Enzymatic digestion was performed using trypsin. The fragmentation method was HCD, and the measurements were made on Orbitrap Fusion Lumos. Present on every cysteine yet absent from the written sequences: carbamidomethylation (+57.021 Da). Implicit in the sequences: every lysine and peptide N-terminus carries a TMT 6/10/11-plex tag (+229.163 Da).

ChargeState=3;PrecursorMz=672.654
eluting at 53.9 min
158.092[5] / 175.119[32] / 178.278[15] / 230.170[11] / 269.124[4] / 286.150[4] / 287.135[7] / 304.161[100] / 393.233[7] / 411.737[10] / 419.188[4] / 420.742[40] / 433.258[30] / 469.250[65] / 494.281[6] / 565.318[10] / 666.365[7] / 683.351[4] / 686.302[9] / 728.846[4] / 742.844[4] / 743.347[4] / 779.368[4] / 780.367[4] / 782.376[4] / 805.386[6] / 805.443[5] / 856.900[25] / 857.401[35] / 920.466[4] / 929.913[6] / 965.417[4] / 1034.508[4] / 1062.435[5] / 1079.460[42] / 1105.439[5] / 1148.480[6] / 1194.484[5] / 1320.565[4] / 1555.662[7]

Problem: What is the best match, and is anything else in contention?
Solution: YTATRDNCCILDER [secure]

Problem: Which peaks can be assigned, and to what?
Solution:
175.119 → y1
304.161 → y2
419.188 → y3
805.386 → y6
965.417 → y7
1079.460 → y8
1194.484 → y9
393.233 → b1
494.281 → b2
565.318 → b3
666.365 → b4
411.737 → b5(2+)
469.250 → b6(2+)
686.302 → b9(2+)
742.844 → b10(2+)
856.900 → b12(2+)
158.092 → y1-NH3
286.150 → y2-H2O
287.135 → y2-NH3
1062.435 → y8-NH3
805.443 → b5-NH3
920.466 → b6-NH3
1034.508 → b7-NH3
230.170 → cleaved tag
743.347 → b10(2+)+i
857.401 → b12(2+)+i